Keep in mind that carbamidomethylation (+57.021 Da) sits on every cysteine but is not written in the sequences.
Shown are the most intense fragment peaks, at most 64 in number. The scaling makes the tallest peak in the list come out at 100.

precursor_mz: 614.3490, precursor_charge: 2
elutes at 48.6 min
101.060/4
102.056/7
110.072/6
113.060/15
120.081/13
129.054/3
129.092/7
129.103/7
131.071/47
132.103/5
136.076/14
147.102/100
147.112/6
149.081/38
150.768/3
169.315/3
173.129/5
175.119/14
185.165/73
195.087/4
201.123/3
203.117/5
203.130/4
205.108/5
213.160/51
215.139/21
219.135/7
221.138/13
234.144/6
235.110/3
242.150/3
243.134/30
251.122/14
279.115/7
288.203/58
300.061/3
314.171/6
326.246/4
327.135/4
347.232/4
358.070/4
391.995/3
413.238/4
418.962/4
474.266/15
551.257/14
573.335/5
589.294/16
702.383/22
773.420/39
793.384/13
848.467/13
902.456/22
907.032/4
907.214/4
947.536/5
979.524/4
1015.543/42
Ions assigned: y1 (175.119), y2 (288.203), y4 (474.266), y5 (589.294), y6 (702.383), y7 (773.420), y8 (902.456), y9 (1015.543), b2 (213.160), b3 (326.246), a2 (185.165), int. LE-CO (215.139), int. LE (243.134), int. LEA (314.171), int. VLEA (413.238), imm(E) (102.056)
Peptide call: LVLEALDADLR
ID confidence: 99%
Calculated monoisotopic mass: 1226.6871 Da
Cleavages seen: 8 of 10
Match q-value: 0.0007
Protein: Protein farnesyltransferase/geranylgeranyltransferase type-1 subunit alpha (Os09g0514400, A0A0P0XQI9)
Position in protein: 91-101
Precursor neutral mass: 1226.683 Da
Order not shown by the fragments: L1-V2, A8-D9

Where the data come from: Source organism: Oryza sativa. Conditions of this sample: material: etiolated seedlings; treatment: ethylene; dose: 10 μL/L; time: 8 h ethylene, 2-day-old seedlings; extract: GFP-Trap immunoprecipitation. The peptides result from digestion with trypsin. Measurements were performed with Q Exactive as the instrument.